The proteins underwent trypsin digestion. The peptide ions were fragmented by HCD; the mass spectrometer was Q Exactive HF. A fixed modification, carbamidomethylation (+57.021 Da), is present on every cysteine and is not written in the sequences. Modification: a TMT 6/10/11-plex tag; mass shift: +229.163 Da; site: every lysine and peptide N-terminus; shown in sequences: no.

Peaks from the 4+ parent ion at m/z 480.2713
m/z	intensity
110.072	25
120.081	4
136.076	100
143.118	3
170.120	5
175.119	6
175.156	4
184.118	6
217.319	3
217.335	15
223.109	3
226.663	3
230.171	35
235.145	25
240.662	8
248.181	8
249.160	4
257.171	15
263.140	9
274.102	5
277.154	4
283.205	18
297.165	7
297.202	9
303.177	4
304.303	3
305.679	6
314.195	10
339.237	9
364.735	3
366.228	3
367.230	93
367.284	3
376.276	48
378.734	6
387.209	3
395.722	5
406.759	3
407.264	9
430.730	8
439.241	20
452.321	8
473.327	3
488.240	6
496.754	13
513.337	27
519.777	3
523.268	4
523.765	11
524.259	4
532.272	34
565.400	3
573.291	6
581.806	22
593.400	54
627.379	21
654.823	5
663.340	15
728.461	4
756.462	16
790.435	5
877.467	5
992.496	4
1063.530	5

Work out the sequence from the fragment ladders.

With a charge of 4+, the precursor at m/z 480.2713 amounts to 1917.056 Da as a neutral molecule.

Starting from water plus a proton (19.018), the y series reads from the C-terminus:
y1 376.276: +357.258 = K(+229.16)
y2 513.337: +137.061 = H
y3 627.379: +114.042 = N
y4 790.435: +163.056 = Y
y5 877.467: +87.032 = S
y6 992.496: +115.029 = D
y7 1063.530: +71.034 = A
Delta (MH+ - last y): 854.53 = a gap of unknown composition

b ions: N-terminus first, starting mass one proton (1.007):
b1 367.230: +366.223 = H with the terminal +229.16
b3 593.400: +226.170 = tentatively L/I + L/I
b4 756.462: +163.062 = Y

From b 756.462, y 1063.530 and the neutral mass: 99.08 = V

From these steps alone: H(226.170 Da)YVADSYNHK.

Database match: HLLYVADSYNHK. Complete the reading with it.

226.170 = LL (calculated 226.168)
Whole peptide: calculated 1917.051 Da, measured 1917.056.

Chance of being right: 99%
Assignments:
m/z 376.276: y1
m/z 513.337: y2
m/z 257.171: y2^2
m/z 627.379: y3
m/z 314.195: y3^2
m/z 790.435: y4
m/z 395.722: y4^2
m/z 877.467: y5
m/z 439.241: y5^2
m/z 992.496: y6
m/z 496.754: y6^2
m/z 1063.530: y7
m/z 532.272: y7^2
m/z 581.806: y8^2
m/z 663.340: y9^2
m/z 367.230: b1
m/z 184.118: b1^2
m/z 240.662: b2^2
m/z 593.400: b3
m/z 297.202: b3^2
m/z 756.462: b4
m/z 378.734: b4^2
m/z 305.679: y3-17^2
m/z 387.209: y4-17^2
m/z 430.730: y5-17^2
m/z 488.240: y6-17^2
m/z 523.268: y7-18^2
m/z 523.765: y7-17^2
m/z 573.291: y8-17^2
m/z 654.823: y9-17^2
m/z 339.237: a1
m/z 452.321: a2
m/z 565.400: a3
m/z 235.145: internal YV-28
m/z 249.160: internal LY-28
m/z 263.140: internal YV
m/z 274.102: internal ADS
m/z 277.154: internal LY
m/z 110.072: imm(H)
m/z 136.076: imm(Y)
m/z 230.171: cleaved tag